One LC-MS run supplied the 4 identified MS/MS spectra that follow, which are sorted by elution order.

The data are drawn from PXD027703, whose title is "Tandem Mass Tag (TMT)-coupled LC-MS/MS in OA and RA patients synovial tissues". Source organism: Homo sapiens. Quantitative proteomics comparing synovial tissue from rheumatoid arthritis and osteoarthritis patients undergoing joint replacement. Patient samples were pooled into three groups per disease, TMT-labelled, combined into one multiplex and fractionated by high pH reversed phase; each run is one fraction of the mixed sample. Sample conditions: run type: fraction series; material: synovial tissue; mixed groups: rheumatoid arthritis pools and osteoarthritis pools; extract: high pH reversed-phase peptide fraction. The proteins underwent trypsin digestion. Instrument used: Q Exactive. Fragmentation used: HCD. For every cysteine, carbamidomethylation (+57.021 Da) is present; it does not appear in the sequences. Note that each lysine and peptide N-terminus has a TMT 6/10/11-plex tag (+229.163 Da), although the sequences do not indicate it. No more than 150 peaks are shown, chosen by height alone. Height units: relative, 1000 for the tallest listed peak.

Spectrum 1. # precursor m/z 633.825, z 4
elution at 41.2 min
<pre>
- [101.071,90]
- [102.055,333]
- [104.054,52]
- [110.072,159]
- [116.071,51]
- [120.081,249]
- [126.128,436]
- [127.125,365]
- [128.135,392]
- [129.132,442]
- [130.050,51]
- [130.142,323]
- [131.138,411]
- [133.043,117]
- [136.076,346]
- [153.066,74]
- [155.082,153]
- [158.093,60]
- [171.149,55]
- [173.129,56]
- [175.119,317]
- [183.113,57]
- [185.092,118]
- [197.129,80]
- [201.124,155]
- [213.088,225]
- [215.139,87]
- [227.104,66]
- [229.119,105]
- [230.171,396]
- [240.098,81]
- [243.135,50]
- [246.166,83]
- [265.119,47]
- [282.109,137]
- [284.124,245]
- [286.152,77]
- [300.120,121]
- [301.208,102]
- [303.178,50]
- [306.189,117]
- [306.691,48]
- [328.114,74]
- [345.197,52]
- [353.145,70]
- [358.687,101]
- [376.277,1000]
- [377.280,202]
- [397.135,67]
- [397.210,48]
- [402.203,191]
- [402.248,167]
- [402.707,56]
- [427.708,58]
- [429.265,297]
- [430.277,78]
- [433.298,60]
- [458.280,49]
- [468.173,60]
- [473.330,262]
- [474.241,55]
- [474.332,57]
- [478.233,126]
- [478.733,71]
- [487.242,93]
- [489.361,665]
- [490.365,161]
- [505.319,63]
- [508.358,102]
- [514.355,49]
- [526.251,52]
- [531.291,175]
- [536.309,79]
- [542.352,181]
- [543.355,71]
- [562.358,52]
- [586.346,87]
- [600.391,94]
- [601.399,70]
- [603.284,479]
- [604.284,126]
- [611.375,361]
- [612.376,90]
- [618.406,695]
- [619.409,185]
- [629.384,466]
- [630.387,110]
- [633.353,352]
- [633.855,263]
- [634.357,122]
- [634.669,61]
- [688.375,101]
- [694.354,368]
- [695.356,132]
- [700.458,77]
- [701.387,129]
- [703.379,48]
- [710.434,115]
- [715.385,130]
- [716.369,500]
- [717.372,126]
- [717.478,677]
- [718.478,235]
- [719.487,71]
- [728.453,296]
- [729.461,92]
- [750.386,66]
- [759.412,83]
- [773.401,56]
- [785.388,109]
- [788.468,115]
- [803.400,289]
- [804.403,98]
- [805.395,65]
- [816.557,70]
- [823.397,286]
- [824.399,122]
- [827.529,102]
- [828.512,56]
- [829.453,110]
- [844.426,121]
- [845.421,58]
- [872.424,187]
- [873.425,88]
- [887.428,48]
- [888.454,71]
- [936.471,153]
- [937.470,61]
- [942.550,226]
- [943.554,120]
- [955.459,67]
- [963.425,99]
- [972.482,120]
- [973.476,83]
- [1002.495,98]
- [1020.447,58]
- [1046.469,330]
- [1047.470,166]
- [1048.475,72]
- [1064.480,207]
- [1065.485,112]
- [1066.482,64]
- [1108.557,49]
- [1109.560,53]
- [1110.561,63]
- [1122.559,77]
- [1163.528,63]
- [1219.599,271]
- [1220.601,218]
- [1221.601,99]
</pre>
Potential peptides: {"AQLSVVDPDSAPGEIEYEVQR with an M+1 precursor": 0.99}
Calculated mass: 2530.2754 Da; Matched intensity: 39%; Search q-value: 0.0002; Species: Homo sapiens; Precursor neutral mass: 2531.271 Da (M+1 peak)
Matched peaks: y1 (175.119) | y2 (303.178) | y3 (402.248) | y4 (531.291) | y5 (694.354) | y6 (823.397) | y10 (1219.599) | b1 (301.208) | b2 (429.265) | b3 (542.352) | b4 (629.384) | b5 (728.453) | b6 (827.529) | b7 (942.550) | y1-NH3 (158.093) | y2-NH3 (286.152) | b4-H2O (611.375) | a3 (514.355) | a5 (700.458) | int PDS-H2O (282.109) | int PGE (284.124) | int PDS (300.120) | int DPD (328.114) | int PGEI (397.210) | int PGEIE (526.251) | imm(Q) (101.071) | imm(E) (102.055) | imm(Y) (136.076) | whole tag (230.171) | reporter ion (126.128) | reporter ion (127.125) | reporter ion (128.135) | reporter ion (129.132) | reporter ion (130.142) | reporter ion (131.138) | b3 M+1 (543.355) | b4-H2O M+1 (612.376) | b4 M+1 (630.387) | y5 M+1 (695.356) | b5 M+1 (729.461) | y6 M+1 (824.399) | b7 M+1 (943.554) | y10 M+1 (1220.601) | y10 M+2 (1221.601)

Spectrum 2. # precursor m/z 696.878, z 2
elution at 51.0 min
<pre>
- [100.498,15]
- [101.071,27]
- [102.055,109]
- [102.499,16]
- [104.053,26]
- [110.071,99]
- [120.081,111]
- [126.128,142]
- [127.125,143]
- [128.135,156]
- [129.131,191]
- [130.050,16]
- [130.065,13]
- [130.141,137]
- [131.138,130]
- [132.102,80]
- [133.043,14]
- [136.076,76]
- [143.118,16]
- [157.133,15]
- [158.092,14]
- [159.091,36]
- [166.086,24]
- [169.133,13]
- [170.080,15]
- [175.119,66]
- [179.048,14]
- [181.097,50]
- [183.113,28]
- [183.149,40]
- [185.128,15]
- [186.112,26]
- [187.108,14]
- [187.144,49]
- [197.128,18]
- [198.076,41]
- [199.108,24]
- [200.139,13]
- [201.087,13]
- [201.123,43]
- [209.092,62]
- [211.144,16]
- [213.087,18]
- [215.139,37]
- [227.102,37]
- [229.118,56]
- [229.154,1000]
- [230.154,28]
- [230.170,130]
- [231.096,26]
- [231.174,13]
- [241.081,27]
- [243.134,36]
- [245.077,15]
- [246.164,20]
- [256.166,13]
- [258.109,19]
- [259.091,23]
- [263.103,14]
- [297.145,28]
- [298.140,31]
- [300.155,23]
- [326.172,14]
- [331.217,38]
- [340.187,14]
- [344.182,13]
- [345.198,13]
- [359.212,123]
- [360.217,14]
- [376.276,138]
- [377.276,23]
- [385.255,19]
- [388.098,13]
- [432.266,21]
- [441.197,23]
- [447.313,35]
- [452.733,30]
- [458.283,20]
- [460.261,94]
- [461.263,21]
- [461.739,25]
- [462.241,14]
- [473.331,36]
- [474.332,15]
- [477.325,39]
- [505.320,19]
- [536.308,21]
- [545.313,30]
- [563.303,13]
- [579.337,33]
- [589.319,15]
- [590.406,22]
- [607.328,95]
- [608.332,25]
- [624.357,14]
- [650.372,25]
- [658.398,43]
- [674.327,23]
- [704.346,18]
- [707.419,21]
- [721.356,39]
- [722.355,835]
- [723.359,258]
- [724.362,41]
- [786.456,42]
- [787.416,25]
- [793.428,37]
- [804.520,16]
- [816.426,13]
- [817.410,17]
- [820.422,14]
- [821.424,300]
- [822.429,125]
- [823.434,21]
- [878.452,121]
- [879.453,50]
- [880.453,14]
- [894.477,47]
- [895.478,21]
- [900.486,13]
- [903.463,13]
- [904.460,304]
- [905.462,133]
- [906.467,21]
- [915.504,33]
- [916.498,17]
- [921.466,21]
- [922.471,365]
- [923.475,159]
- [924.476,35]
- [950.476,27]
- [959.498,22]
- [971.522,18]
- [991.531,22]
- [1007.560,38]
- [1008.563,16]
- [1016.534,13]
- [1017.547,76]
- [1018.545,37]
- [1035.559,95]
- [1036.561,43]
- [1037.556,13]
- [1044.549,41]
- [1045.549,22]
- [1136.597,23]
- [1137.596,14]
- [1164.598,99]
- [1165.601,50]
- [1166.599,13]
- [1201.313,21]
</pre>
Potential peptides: {"ETFDVTLEPL": 0.99}
Calculated mass: 1391.7387 Da; Matched intensity: 73%; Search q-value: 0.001; Species: Homo sapiens; Precursor neutral mass: 1391.741 Da
Matched peaks: y1 (132.102) | y2 (229.154) | b1 (359.212) | b2 (460.261) | b3 (607.328) | b4 (722.355) | b5 (821.424) | b6 (922.471) | b7 (1035.559) | b8 (1164.598) | y2-H2O (211.144) | y3-H2O (340.187) | y9-H2O (1016.534) | b3-H2O (589.319) | b4-H2O (704.346) | b6-H2O (904.460) | b7-H2O (1017.547) | a1 (331.217) | a2 (432.266) | a3 (579.337) | a5 (793.428) | a6 (894.477) | a7 (1007.560) | a8 (1136.597) | int VT-H2O (183.113) | int TL-CO (187.144) | int TL-H2O (197.128) | int EP-CO (199.108) | int VT (201.123) | int EP-H2O (209.092) | int TL (215.139) | int EP (227.102) | int LE (243.134) | int FD (263.103) | int TLE-H2O (326.172) | int TLE (344.182) | imm(E) (102.055) | imm(F) (120.081) | whole tag (230.170) | reporter ion (126.128) | reporter ion (127.125) | reporter ion (128.135) | reporter ion (129.131) | reporter ion (130.141) | reporter ion (131.138) | whole tag M+1 (231.174) | b1 M+1 (360.217) | b2 M+1 (461.263) | b3 M+1 (608.332) | b4 M+1 (723.359) | b4 M+2 (724.362) | b5 M+1 (822.429) | b5 M+2 (823.434) | a6 M+1 (895.478) | b6-H2O M+1 (905.462) | b6-H2O M+2 (906.467) | b6 M+1 (923.475) | b6 M+2 (924.476) | a7 M+1 (1008.563) | b7-H2O M+1 (1018.545) | b7 M+1 (1036.561) | b7 M+2 (1037.556) | a8 M+1 (1137.596) | b8 M+1 (1165.601) | b8 M+2 (1166.599)

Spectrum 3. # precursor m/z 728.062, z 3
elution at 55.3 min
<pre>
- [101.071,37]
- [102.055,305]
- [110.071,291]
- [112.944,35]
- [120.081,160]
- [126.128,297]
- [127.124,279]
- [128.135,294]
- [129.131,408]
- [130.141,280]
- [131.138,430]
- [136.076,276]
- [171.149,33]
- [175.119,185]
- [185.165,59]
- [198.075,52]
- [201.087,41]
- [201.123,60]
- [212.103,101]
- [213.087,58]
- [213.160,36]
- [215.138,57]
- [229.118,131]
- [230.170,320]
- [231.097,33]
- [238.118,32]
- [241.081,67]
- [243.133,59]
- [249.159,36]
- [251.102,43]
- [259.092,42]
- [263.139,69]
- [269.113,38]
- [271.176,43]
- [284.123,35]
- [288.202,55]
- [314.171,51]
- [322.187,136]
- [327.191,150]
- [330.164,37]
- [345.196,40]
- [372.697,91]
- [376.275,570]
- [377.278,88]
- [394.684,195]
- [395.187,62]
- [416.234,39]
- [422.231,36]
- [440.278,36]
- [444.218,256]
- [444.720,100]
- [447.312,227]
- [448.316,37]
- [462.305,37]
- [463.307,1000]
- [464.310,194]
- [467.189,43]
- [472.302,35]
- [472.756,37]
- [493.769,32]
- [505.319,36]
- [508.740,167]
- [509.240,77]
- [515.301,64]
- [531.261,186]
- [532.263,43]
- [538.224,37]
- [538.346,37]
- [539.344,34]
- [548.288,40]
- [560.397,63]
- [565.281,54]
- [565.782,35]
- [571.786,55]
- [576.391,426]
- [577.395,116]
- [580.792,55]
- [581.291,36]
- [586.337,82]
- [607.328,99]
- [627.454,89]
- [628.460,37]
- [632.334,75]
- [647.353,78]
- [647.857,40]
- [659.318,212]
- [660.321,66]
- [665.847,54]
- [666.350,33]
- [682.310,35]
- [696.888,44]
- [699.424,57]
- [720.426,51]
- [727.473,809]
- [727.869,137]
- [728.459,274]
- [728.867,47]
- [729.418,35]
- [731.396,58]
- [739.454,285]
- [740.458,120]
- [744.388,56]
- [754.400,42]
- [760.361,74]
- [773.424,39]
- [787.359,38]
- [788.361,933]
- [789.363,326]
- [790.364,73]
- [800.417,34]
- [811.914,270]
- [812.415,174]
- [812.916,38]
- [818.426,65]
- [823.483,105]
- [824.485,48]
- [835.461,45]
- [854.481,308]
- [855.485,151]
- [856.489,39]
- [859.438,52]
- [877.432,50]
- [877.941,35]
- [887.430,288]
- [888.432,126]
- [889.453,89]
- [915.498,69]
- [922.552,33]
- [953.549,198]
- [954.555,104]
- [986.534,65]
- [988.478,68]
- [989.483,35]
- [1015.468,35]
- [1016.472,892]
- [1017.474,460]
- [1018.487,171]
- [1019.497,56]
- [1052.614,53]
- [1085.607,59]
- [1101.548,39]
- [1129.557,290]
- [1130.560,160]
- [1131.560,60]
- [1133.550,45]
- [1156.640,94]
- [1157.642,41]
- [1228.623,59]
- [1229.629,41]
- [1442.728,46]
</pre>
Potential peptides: {"GEDQEVELVVDYISK with an M+1 precursor": 0.99}
Calculated mass: 2180.1618 Da; Matched intensity: 60%; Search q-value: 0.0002; Species: Homo sapiens; Precursor neutral mass: 2181.164 Da (M+1 peak)
Matched peaks: y1 (376.275) | y2 (463.307) | y3 (576.391) | y4 (739.454) | y5 (854.481) | y6 (953.549) | y7 (1052.614) | y14^3+ (632.334) | b2 (416.234) | b3 (531.261) | b4 (659.318) | b5 (788.361) | b6 (887.430) | b7 (1016.472) | b8 (1129.557) | b9 (1228.623) | b11 (1442.728) | a6 (859.438) | a7 (988.478) | int LV-CO (185.165) | int IS (201.123) | int LV (213.160) | int EL-CO (215.138) | int EV (229.118) | int EL (243.133) | int VVD (314.171) | imm(Q) (101.071) | imm(E) (102.055) | imm(Y) (136.076) | whole tag (230.170) | reporter ion (126.128) | reporter ion (127.124) | reporter ion (128.135) | reporter ion (129.131) | reporter ion (130.141) | reporter ion (131.138) | y1 M+1 (377.278) | y2 M+1 (464.310) | b3 M+1 (532.263) | y3 M+1 (577.395) | b4 M+1 (660.321) | y4 M+1 (740.458) | b5 M+1 (789.363) | b5 M+2 (790.364) | y5 M+1 (855.485) | y5 M+2 (856.489) | b6 M+1 (888.432) | y6 M+1 (954.555) | a7 M+1 (989.483) | b7 M+1 (1017.474) | b8 M+1 (1130.560) | b8 M+2 (1131.560) | b9 M+1 (1229.629)

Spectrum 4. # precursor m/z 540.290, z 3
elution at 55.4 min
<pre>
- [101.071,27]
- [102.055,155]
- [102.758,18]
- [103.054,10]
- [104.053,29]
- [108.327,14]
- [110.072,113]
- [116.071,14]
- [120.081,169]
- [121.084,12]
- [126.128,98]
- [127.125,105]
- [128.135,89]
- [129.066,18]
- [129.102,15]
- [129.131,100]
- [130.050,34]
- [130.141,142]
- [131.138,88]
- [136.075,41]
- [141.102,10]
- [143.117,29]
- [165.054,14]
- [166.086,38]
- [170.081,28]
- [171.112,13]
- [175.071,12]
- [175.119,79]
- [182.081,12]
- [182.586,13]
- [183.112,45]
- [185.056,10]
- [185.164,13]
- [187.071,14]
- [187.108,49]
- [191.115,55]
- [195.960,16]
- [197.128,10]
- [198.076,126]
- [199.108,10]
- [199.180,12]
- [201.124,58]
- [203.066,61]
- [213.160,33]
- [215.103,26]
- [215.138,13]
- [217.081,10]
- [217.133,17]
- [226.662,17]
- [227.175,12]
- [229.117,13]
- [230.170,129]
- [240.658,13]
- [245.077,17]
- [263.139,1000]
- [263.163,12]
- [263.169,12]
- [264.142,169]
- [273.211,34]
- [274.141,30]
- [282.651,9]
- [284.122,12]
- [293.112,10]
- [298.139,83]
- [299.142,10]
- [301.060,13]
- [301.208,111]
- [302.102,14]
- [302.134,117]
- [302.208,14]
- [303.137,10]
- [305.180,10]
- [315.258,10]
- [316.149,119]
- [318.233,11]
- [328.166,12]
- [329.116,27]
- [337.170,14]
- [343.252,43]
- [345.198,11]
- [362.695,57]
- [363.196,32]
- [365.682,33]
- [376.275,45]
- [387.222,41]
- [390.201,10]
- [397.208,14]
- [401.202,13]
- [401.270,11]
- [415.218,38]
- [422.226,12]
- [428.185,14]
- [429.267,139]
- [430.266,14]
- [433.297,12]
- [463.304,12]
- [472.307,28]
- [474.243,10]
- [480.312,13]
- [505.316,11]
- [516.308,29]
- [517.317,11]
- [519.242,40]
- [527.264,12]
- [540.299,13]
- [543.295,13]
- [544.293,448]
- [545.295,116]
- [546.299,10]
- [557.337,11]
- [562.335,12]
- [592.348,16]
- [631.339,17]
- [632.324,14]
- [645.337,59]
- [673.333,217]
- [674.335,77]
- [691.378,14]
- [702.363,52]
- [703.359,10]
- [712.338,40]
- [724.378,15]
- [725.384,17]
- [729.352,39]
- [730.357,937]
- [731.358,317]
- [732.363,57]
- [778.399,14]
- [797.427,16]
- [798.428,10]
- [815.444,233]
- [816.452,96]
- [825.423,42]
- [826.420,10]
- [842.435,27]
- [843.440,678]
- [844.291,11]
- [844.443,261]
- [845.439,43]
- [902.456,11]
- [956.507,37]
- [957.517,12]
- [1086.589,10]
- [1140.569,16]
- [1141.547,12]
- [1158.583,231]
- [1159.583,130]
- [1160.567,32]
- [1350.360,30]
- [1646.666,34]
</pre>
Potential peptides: {"AQDEGLLSDVVPF": 0.99}
Calculated mass: 1617.8453 Da; Matched intensity: 79%; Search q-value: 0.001; Species: Homo sapiens; Precursor neutral mass: 1617.848 Da
Matched peaks: y1 (166.086) | y2 (263.139) | b1 (301.208) | b2 (429.267) | b3 (544.293) | b4 (673.333) | b5 (730.357) | b6 (843.440) | b9 (1158.583) | b3-NH3 (527.264) | b6-H2O (825.423) | b9-H2O (1140.569) | b9-NH3 (1141.547) | a1 (273.211) | a2 (401.270) | a4 (645.337) | a5 (702.363) | a6 (815.444) | int GL-CO (143.117) | int GL (171.112) | int SD-CO (175.071) | int LS-H2O (183.112) | int SD-H2O (185.056) | int EG (187.071) | int DV-CO (187.108) | int VP (197.128) | int LL-CO (199.180) | int LS (201.124) | int SD (203.066) | int DV (215.103) | int DE-CO (217.081) | int LL (227.175) | int DE (245.077) | int SDV-H2O (284.122) | int LSD-H2O (298.139) | int SDV (302.134) | int LSD (316.149) | int SDVV (401.202) | int LSDV (415.218) | imm(Q) (101.071) | imm(E) (102.055) | imm(F) (120.081) | whole tag (230.170) | reporter ion (126.128) | reporter ion (127.125) | reporter ion (128.135) | reporter ion (129.131) | reporter ion (130.141) | reporter ion (131.138) | imm(F) M+1 (121.084) | y2 M+1 (264.142) | int LSD-H2O M+1 (299.142) | int SDV M+1 (303.137) | b3 M+1 (545.295) | b3 M+2 (546.299) | b4 M+1 (674.335) | b5 M+1 (731.358) | b5 M+2 (732.363) | a6 M+1 (816.452) | b6-H2O M+1 (826.420) | b6 M+1 (844.443) | b6 M+2 (845.439) | b9 M+1 (1159.583)